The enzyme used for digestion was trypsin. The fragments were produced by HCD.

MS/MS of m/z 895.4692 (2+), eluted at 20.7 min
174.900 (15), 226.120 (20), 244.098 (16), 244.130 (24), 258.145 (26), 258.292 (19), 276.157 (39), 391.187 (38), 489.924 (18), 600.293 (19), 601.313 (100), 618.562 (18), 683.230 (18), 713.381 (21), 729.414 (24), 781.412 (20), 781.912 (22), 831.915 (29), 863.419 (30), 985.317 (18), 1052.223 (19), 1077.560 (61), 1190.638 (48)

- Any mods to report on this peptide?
  No modifications to list.

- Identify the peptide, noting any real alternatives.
  IDKNEIGYQKPLDEK 99%

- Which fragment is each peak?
  y5 (601.313) | y9 (1077.560) | y10 (1190.638) | y2 (276.157) | y3 (391.187) | y2-H2O (258.145) | y6 (729.414) | int DK (244.130) | y13++ 13C (781.912) | b6 (713.381) | y13++ (781.412) | b5 (600.293)

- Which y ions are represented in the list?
  y2, y3, y5, y6, y9, y10 and y13.